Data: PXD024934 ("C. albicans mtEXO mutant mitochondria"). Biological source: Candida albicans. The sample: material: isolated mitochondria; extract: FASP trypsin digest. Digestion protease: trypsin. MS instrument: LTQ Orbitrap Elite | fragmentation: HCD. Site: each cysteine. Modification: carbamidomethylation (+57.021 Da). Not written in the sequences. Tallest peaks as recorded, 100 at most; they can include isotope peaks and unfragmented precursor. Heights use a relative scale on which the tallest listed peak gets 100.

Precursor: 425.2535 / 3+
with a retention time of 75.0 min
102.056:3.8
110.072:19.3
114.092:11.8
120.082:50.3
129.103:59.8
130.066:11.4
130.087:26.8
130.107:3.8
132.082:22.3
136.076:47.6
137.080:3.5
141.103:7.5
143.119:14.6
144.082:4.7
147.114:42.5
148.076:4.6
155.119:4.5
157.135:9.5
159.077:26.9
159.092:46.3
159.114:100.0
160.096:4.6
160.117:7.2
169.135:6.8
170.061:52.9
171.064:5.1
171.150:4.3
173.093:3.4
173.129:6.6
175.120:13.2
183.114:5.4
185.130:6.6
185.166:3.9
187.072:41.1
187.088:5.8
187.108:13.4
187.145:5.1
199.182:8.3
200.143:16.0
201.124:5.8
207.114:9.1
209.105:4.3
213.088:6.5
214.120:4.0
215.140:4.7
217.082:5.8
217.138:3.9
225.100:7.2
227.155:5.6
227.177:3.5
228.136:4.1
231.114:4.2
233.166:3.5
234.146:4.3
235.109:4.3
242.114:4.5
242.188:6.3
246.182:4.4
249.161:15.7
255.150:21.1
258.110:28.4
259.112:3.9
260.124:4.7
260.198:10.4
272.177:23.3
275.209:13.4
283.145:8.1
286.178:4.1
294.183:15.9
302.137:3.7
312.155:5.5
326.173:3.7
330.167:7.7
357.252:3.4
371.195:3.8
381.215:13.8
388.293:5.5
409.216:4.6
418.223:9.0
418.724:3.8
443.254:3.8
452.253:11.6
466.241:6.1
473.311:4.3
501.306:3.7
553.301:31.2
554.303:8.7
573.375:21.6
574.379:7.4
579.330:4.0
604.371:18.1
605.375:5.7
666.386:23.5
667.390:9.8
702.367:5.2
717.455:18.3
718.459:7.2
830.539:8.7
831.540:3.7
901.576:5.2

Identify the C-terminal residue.
Lysine, K.

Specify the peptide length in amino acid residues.
Length: 12 residues.

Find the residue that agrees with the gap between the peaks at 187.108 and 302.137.
Subtraction gives 115.029, which matches the residue mass of aspartate (D) (115.027).

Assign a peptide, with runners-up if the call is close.
SVDAALLSEIKK (confidence 0.99)

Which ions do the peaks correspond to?
147.114 = y1+, 275.209 = y2+, 388.293 = y3+, 604.371 = y5+, 717.455 = y6+, 830.539 = y7+, 901.576 = y8+, 187.108 = b2+, 302.137 = b3+, 129.103 = y1-H2O+, 130.087 = y1-NH3+, 159.114 = a2+, 258.110 = internal DAA, 312.155 = internal LSE-H2O, 330.167 = internal LSE, 371.195 = internal DAAL, 443.254 = internal LLSE, 102.056 = imm. E, 130.107 = y1-H2O+ M+1, 160.117 = a2+ M+1, 259.112 = internal DAA M+1, 605.375 = y5+ M+1, 718.459 = y6+ M+1, 831.540 = y7+ M+1